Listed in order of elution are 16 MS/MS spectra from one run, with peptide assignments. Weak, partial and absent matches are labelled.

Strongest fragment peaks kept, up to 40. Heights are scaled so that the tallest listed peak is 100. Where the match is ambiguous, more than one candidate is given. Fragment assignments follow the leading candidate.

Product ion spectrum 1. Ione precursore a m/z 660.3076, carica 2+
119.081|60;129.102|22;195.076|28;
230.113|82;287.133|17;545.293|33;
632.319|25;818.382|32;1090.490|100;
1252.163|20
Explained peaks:
| m/z | ion |
|---|---|
| 545.293 | y5 |
| 632.319 | y6 +S |
| 818.382 | y8 +GE |
| 1090.490 | y11 +GSQ |
| 230.113 | b2 +TQ |
| 287.133 | b3 +G |
| 129.102 | y1-18 |
Hits:
  TQGSQGESPN[Deamidated]SVK (probable, 85%)
Mods: deamidation on N10; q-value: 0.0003

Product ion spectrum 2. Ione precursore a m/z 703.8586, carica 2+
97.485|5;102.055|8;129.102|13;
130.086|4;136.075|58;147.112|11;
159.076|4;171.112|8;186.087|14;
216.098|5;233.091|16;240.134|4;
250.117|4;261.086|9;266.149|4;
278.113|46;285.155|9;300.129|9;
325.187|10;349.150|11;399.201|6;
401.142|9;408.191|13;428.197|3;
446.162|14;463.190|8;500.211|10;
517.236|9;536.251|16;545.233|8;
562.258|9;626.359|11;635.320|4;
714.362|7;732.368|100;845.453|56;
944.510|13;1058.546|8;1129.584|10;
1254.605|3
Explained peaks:
| m/z | ion |
|---|---|
| 147.112 | y1 +K |
| 408.191 | y4 +CTG |
| 536.251 | y5 +Q |
| 635.320 | y6 +V |
| 732.368 | y7 +P |
| 845.453 | y8 +L |
| 944.510 | y9 +V |
| 1058.546 | y10 +N |
| 1129.584 | y11 +A |
| 278.113 | b2 +YN |
| 349.150 | b3 +A |
| 463.190 | b4 +N |
| 562.258 | b5 +V |
| 129.102 | y1-18 |
| 130.086 | y1-17 |
| 714.362 | y7-18 |
| 261.086 | b2-17 |
| 446.162 | b4-17 |
| 545.233 | b5-17 |
| 250.117 | a2 |
| 159.076 | int(TG) |
| 186.087 | int(NA) |
| 285.155 | int(ANV) |
| 300.129 | int(NAN) |
| 325.187 | int(PVQ) |
| 428.197 | int(PVQC) |
| 136.075 | Y immonium |
Hits:
  YNANVLPVQCTGK (confident, 99%)
Mods: none; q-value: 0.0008

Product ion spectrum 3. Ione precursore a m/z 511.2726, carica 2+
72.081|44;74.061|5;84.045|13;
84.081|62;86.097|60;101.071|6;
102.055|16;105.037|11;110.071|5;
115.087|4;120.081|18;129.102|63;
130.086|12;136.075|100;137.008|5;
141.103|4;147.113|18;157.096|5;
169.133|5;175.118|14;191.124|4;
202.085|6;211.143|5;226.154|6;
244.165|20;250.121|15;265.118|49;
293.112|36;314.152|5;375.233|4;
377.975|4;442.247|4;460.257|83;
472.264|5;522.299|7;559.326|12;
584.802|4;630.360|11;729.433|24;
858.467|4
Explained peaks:
| m/z | ion |
|---|---|
| 147.113 | y1 +K |
| 250.121 | y2 +C |
| 460.257 | y4 +PL |
| 559.326 | y5 +V |
| 630.360 | y6 +A |
| 729.433 | y7 +V |
| 858.467 | y8 +E |
| 293.112 | b2 +YE |
| 129.102 | y1-18 |
| 130.086 | y1-17 |
| 442.247 | y4-18 |
| 265.118 | a2 |
| 211.143 | int(PL) |
| 314.152 | int(PLC) |
| 72.081 | V immonium |
| 84.045 | E-18 immonium |
| 84.081 | K-17 immonium |
| 86.097 | L/I immonium |
| 102.055 | E immonium |
| 136.075 | Y immonium |
Hits:
  YEVAVPLCK (confident, 99%)
Mods: none; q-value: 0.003

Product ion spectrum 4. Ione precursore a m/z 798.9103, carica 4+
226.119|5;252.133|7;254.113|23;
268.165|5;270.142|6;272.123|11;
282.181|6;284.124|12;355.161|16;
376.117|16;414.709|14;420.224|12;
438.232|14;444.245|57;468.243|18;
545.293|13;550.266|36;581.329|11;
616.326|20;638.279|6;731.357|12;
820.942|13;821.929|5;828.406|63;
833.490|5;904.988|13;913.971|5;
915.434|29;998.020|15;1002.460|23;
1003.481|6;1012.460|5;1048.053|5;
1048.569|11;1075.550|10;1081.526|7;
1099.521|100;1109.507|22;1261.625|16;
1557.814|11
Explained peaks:
| m/z | ion |
|---|---|
| 444.245 | y4 |
| 545.293 | y5 +T |
| 616.326 | y6 +A |
| 731.357 | y7 +D |
| 828.406 | y8 +P |
| 414.709 | y8(2+) |
| 915.434 | y9 +S |
| 1002.460 | y10 +S |
| 1099.521 | y11 +P |
| 550.266 | y11(2+) |
| 284.124 | b3 +ADP |
| 355.161 | b4 +A |
| 468.243 | b5 +L |
| 581.329 | b6 +L |
| 1261.625 | b12 |
| 1557.814 | b15 +KPA |
| 913.971 | b18(2+) +PTA |
| 998.020 | b20(2+) +PA |
| 1081.526 | y11-18 |
| 252.133 | int(APT-18) |
| 254.113 | int(PSS-18) |
| 268.165 | int(PAV) |
| 270.142 | int(APT) |
| 272.123 | int(PSS) |
| 282.181 | int(PAL) |
| 438.232 | int(PAPTA) |
Hits:
  ADPALLNN[Deamidated]HSNLKPAPTAPAVPSSPDATPEAK (possible, 40%)
  ADPALLN[Deamidated]NHSNLKPAPTAPAVPSSPDATPEAK (unlikely, 35%)
  ADPALLNNHSN[Deamidated]LKPAPTAPAVPSSPDATPEAK (unlikely, 25%)
Protein: BM88 antigen (EGK_05829, A0A8J8Y4J7)

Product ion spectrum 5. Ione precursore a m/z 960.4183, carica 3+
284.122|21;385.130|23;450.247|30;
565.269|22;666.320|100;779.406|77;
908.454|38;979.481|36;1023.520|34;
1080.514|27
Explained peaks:
| m/z | ion |
|---|---|
| 450.247 | y3 +FQR |
| 565.269 | y4 +D |
| 666.320 | y5 +T |
| 779.406 | y6 +I |
| 908.454 | y7 +E |
| 979.481 | y8 +A |
| 1080.514 | y9 +T |
| 284.122 | int(GPE) |
Hits:
  AEEEGSEATPEAGPEGQETAEITDFQR as its M+1 isotope (likely, 70%)
  AEEEGSEATPEAGPEGQ[Deamidated]ETAEITDFQR (unlikely, 20%)
Protein: Coiled-coil domain containing 9 (CCDC9, A0A5F7ZUE4)

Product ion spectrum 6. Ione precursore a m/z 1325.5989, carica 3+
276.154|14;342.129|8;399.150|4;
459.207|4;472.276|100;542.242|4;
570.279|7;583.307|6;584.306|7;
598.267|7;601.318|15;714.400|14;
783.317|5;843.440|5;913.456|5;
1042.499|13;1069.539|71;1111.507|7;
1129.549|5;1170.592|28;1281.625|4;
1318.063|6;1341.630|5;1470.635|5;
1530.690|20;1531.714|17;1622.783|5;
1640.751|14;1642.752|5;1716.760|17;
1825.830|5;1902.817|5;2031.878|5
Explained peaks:
| m/z | ion |
|---|---|
| 276.154 | y2 +EK |
| 472.276 | y4 +PV |
| 601.318 | y5 +E |
| 714.400 | y6 +L |
| 843.440 | y7 +E |
| 1069.539 | y9 +PE |
| 1170.592 | y10 +T |
| 1530.690 | y13 +CEQ |
| 1716.760 | y15 +GE |
| 1902.817 | y17 +GE |
| 2031.878 | y18 +E |
| 459.207 | b4 |
| 913.456 | b9 |
| 1042.499 | b10 +E |
| 1129.549 | b11 +S |
| 1341.630 | b13 +PD |
| 1470.635 | b14 +E |
| 1640.751 | b16 +GI |
| 583.307 | y5-18 |
| 1281.625 | y11-17 |
| 342.129 | b3-18 |
| 542.242 | b5-18 |
| 1111.507 | b11-18 |
| 1825.830 | b18-17 |
| 399.150 | int(PDEG) |
| 598.267 | int(PEELE) |
Hits:
  ETEVTKGPAESPDEGITTTEGEGECEQTPEELEPVEK (confident, 99%)
Mods: none; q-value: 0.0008

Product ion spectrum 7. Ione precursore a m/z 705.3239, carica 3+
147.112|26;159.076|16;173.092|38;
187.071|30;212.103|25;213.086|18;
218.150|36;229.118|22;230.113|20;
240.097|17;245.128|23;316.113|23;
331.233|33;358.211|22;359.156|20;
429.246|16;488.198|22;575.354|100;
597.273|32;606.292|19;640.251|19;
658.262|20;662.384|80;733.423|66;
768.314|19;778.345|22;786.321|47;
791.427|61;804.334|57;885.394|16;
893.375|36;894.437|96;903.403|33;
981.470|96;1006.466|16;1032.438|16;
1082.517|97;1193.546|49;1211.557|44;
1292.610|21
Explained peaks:
| m/z | ion |
|---|---|
| 147.112 | y1 +K |
| 218.150 | y2 +A |
| 331.233 | y3 +L |
| 575.354 | y5 +PF |
| 662.384 | y6 +S |
| 791.427 | y7 +E |
| 894.437 | y8 +C |
| 981.470 | y9 +S |
| 1082.517 | y10 +T |
| 1211.557 | y11 +E |
| 173.092 | b2 +AT |
| 230.113 | b3 +G |
| 359.156 | b4 +E |
| 488.198 | b5 +E |
| 804.334 | b8 +STQ |
| 903.403 | b9 +V |
| 1032.438 | b10 +E |
| 1193.546 | y11-18 |
| 597.273 | y11-18(2+) |
| 1292.610 | y12-18 |
| 212.103 | b3-18 |
| 658.262 | b7-18 |
| 786.321 | b8-18 |
| 885.394 | b9-18 |
| 159.076 | int(TG) |
| 187.071 | int(GE) |
| 229.118 | int(VE) |
| 245.128 | int(PF) |
| 316.113 | int(GEE) |
| 358.211 | int(PFL) |
| 429.246 | int(PFLA) |
Hits:
  ATGEESTQVETSCESPFLAK (confident, 99%)
Mods: none; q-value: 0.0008

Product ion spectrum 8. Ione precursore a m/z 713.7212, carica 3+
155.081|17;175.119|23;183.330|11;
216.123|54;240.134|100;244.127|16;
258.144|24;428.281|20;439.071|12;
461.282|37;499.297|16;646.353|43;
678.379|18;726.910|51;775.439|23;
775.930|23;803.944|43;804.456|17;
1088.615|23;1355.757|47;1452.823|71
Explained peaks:
| m/z | ion |
|---|---|
| 461.282 | y4 |
| 1088.615 | y10 |
| 1355.757 | y13 +PAV |
| 678.379 | y13(2+) |
| 1452.823 | y14 +P |
| 726.910 | y14(2+) |
| 775.439 | y15(2+) +P |
| 803.944 | y16(2+) +G |
| 258.144 | b3 +GTV |
| 240.134 | b3-18 |
| 155.081 | int(GP) |
Hits:
  GTVLC[Carbamidomethyl]GPPPAVENASLIGTRK as its M+2 isotope (probable, 90%)
Mods: carbamidomethylation on C5; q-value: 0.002; Protein: Neurocan core protein (NCAN, H9FQA9)

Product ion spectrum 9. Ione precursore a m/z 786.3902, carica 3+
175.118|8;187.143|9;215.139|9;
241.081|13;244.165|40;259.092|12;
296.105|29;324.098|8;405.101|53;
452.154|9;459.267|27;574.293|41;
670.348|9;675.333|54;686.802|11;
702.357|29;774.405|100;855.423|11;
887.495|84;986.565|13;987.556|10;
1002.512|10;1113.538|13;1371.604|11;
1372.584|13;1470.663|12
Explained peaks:
| m/z | ion |
|---|---|
| 175.118 | y1 +R |
| 459.267 | y4 +VGQ |
| 574.293 | y5 +D |
| 675.333 | y6 +T |
| 774.405 | y7 +V |
| 887.495 | y8 +I |
| 986.565 | y9 +V |
| 670.348 | b7 |
| 855.423 | b9 +GQ |
| 1113.538 | b11 +EE |
| 1371.604 | b13 +EE |
| 1470.663 | b14 +V |
| 241.081 | int(EE-18) |
| 259.092 | int(EE) |
Hits:
  KGQGALN[Deamidated]GQEEEEVIVTDVGQR (likely, 75%)
  KGQ[Deamidated]GALNGQEEEEVIVTDVGQR (unlikely, 10%)

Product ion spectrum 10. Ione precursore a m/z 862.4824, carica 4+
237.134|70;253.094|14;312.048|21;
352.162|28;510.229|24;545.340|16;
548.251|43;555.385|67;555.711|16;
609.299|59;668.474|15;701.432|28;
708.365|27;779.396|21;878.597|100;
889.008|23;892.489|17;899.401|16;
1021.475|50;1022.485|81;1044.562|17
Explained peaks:
| m/z | ion |
|---|---|
| 555.385 | y5 |
| 668.474 | y6 +L |
| 878.597 | y8 +PI |
| 889.008 | y16(2+) |
| 237.134 | b2 +VH |
| 352.162 | b3 +D |
| 510.229 | b5 +SA |
| 609.299 | b6 +V |
| 708.365 | b7 +V |
| 779.396 | b8 +A |
| 253.094 | int(HD) |
Hits:
  VHDSAVVAPVKNQGPVAPESVKN[Deamidated]QDPILPVLVK as its M+1 isotope (likely, 70%)
  VHDSAVVAPVKNQGPVAPESVKNQ[Deamidated]DPILPVLVK as its M+1 isotope (unlikely, 15%)

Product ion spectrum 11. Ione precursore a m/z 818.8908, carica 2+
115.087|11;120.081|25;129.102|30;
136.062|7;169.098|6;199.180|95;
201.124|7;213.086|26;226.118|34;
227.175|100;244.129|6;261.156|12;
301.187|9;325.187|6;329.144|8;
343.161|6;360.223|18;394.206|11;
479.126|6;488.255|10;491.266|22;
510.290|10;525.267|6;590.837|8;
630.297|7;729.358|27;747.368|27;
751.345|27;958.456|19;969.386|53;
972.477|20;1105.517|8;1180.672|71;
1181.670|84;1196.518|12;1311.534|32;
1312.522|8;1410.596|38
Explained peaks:
| m/z | ion |
|---|---|
| 261.156 | y2 +NK |
| 360.223 | y3 +V |
| 491.266 | y4 +M |
| 751.345 | y6 +ME |
| 969.386 | y8 +CD |
| 1196.518 | y10 +NL |
| 1311.534 | y11 +D |
| 1410.596 | y12 +V |
| 227.175 | b2 +IL |
| 129.102 | y1-18 |
| 244.129 | y2-17 |
| 199.180 | a2 |
| 329.144 | int(VDN) |
| 343.161 | int(DNL) |
| 479.126 | int(CDME) |
Hits:
  ILVDNLCDMEMVNK (confident, 99%)
Mods: none; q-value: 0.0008; Protein: Protein phosphatase 1 regulatory subunit (PPP1R12A, I0FRY0)

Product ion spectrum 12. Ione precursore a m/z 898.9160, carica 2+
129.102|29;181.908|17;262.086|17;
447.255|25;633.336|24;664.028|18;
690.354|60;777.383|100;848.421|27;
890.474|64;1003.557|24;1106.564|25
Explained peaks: nothing assigned
Hits: unidentified

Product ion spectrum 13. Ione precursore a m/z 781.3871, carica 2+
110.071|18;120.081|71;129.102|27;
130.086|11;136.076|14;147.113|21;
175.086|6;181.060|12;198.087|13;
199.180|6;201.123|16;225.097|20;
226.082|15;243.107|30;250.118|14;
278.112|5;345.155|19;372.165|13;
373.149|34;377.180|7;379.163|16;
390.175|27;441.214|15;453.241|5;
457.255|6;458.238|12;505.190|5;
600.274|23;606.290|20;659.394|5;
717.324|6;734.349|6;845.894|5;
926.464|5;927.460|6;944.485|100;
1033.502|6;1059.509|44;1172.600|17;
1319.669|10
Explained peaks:
| m/z | ion |
|---|---|
| 147.113 | y1 +K |
| 379.163 | y3 +CE |
| 606.290 | y5 +NL |
| 734.349 | y6 +Q |
| 944.485 | y8 +PL |
| 1059.509 | y9 +D |
| 1172.600 | y10 +I |
| 1319.669 | y11 +F |
| 243.107 | b2 +QN |
| 390.175 | b3 +F |
| 129.102 | y1-18 |
| 130.086 | y1-17 |
| 717.324 | y6-17 |
| 926.464 | y8-18 |
| 927.460 | y8-17 |
| 225.097 | b2-18 |
| 226.082 | b2-17 |
| 372.165 | b3-18 |
| 373.149 | b3-17 |
| 600.274 | b5-18 |
| 453.241 | int(PLQN) |
| 120.081 | F immonium |
Hits:
  QNFIDPLQNLCEK (confident, 99%)
Mods: none; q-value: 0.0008

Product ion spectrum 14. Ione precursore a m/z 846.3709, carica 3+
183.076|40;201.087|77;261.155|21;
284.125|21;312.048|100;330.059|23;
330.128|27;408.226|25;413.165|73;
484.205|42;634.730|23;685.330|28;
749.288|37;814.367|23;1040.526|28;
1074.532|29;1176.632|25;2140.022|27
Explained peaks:
| m/z | ion |
|---|---|
| 261.155 | y2 +NK |
| 408.226 | y3 +F |
| 685.330 | y5 +YN |
| 814.367 | y6 +E |
| 1040.526 | y8 +IL |
Hits:
  S[Phospho]AETATGPTEDQ[Deamidated]VEILEYNFNK (possible, 45%)
  S[Phospho]AETATGPTEDQVEILEYNFNK as its M+1 isotope (unlikely, 10%)

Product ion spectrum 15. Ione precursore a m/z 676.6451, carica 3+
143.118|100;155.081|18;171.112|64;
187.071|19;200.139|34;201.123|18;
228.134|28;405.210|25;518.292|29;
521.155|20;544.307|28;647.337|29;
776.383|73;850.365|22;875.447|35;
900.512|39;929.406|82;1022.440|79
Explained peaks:
| m/z | ion |
|---|---|
| 405.210 | y4 |
| 518.292 | y5 +L |
| 647.337 | y6 +E |
| 776.383 | y7 +E |
| 875.447 | y8 +V |
| 850.365 | y16(2+) |
| 929.406 | y18(2+) +GT |
| 171.112 | b2 +VA |
| 228.134 | b3 +G |
| 1022.440 | b11 |
| 143.118 | a2 |
| 200.139 | a3 |
Hits:
  VAGTGEGGLEEMVEELNSGK and a sodium ion in place of a proton (+21.982 Da), position not fixed by the fragments (possible, 40%)

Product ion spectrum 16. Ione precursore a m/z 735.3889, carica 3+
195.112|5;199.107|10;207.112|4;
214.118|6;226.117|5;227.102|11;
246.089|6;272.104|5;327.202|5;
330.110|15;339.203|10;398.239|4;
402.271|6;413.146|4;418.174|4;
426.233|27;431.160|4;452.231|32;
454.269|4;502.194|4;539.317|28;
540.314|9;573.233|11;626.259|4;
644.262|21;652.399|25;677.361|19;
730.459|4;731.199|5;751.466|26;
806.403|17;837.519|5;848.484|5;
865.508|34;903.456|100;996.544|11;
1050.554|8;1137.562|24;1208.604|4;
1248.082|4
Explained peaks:
| m/z | ion |
|---|---|
| 402.271 | y4 |
| 677.361 | y7 +CTA |
| 806.403 | y8 +E |
| 903.456 | y9 +P |
| 452.231 | y9(2+) |
| 1137.562 | y11 +SF |
| 426.233 | b4 |
| 539.317 | b5 +I |
| 652.399 | b6 +L |
| 751.466 | b7 +V |
| 865.508 | b8 +N |
| 996.544 | b9 +M |
| 848.484 | b8-17 |
| 1050.554 | b10-17 |
| 398.239 | a4 |
| 837.519 | a8 |
| 199.107 | int(PE-28) |
| 214.118 | int(VN) |
| 226.117 | int(PQ) |
| 227.102 | int(PE) |
| 246.089 | int(NM) |
| 327.202 | int(LVN) |
| 330.110 | int(PEC) |
| 339.203 | int(PQL) |
| 431.160 | int(PECT) |
| 502.194 | int(PECTA) |
| 573.233 | int(PECTAA) |
Hits:
  SPQLILVNMASFPECTAAAIK (confident, 99%)
Mods: none; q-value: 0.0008

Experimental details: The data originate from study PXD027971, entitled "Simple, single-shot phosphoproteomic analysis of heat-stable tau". The study covers Macaca mulatta and Rattus norvegicus. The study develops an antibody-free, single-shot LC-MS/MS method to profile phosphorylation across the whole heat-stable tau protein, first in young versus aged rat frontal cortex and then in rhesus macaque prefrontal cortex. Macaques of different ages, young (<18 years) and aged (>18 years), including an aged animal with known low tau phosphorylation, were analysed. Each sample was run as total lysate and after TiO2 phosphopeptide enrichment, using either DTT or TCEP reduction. Recorded for this sample: material: dorsolateral prefrontal cortex; time: 7 years of age; age group: young; extract: heat-stable fraction, total lysate (unenriched). The peptides result from digestion with trypsin. Instrument: Q Exactive.